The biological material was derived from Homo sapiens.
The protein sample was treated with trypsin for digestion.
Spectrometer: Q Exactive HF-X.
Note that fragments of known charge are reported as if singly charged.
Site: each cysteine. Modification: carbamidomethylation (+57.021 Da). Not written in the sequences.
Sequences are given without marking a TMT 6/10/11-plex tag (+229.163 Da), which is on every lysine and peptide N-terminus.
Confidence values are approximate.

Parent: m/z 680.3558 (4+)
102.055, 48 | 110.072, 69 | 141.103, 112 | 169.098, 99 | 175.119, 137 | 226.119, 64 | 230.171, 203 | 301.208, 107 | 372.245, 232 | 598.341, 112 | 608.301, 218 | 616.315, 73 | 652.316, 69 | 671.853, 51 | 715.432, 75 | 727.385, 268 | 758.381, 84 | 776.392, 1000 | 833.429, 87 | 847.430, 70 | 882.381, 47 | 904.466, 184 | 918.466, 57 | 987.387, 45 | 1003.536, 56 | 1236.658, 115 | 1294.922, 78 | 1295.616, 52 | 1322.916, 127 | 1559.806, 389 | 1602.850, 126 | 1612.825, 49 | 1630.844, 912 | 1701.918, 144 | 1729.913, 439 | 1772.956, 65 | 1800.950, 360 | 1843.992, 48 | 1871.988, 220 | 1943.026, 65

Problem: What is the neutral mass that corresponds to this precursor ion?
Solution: 2717.394 Da [(m/z − 1.00728) × 4].

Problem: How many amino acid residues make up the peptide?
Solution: Length: 25 residues.

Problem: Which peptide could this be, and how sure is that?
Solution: {"AAPEEPQQRPPEAVAAAPAGTTSSR": 0.99}

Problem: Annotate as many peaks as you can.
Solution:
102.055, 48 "imm E" | 110.072, 69 "unassigned" | 141.103, 112 "int AP-CO" | 169.098, 99 "int AP" | 175.119, 137 "y(1)" | 226.119, 64 "int PQ" | 230.171, 203 "cleaved tag" | 301.208, 107 "b(1)" | 372.245, 232 "b(2)" | 598.341, 112 "b(4)" | 608.301, 218 "y(6)" | 616.315, 73 "unassigned" | 652.316, 69 "unassigned" | 671.853, 51 "unassigned" | 715.432, 75 "unassigned" | 727.385, 268 "b(5)" | 758.381, 84 "y(8)-H2O" | 776.392, 1000 "y(8)" | 833.429, 87 "unassigned" | 847.430, 70 "y(9)" | 882.381, 47 "unassigned" | 904.466, 184 "unassigned" | 918.466, 57 "y(10)" | 987.387, 45 "unassigned" | 1003.536, 56 "unassigned" | 1236.658, 115 "b(9)" | 1294.922, 78 "unassigned" | 1295.616, 52 "unassigned" | 1322.916, 127 "unassigned" | 1559.806, 389 "b(12)" | 1602.850, 126 "a(13)" | 1612.825, 49 "b(13)-H2O" | 1630.844, 912 "b(13)" | 1701.918, 144 "a(14)" | 1729.913, 439 "b(14)" | 1772.956, 65 "a(15)" | 1800.950, 360 "b(15)" | 1843.992, 48 "a(16)" | 1871.988, 220 "b(16)" | 1943.026, 65 "b(17)"

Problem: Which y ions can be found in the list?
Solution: y1, y6, y8, y9 and y10.

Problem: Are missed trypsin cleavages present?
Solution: No missed cleavages.

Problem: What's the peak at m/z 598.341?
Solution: m/z 598.341 = b(4); the first 4 residues (AAPE), charge 1+.

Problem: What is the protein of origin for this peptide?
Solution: E3 ubiquitin-protein ligase ZFP91 (ZFP91, Q96JP5), residues 24 to 48.